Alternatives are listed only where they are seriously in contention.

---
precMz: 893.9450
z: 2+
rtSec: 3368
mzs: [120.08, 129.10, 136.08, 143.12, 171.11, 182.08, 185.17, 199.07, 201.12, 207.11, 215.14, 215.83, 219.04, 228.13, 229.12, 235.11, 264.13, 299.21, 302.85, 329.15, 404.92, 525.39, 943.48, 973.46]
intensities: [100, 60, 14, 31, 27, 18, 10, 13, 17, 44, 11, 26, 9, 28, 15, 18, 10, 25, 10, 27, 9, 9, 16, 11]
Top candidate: GLGVSSANKESIVESFY
Confidence in the match: probable
Elemental formula: C79H123N19O28 | Mass error: -1.7 ppm | Intensity explained: 66% | Protein match: Eukaryotic translation initiation factor 6 (TIF6, A0AAN5YUL0) | Location: 231-247
Peak assignments:
mz,ion
120.08,imm F
136.08,imm Y
143.12,a2
171.11,b2
182.08,y1
201.12,SI internal
207.11,SF-CO internal
228.13,b3
229.12,VE internal
235.11,SF internal
329.15,y2
943.48,b10
973.46,y8

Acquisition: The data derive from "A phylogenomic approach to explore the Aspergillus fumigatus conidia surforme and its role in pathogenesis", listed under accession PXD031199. Recorded for this sample: material: conidial surface peptides (trypsin shaving); medium: potato dextrose agar. The protease here was trypsin. Acquisition instrument: Q Exactive HF.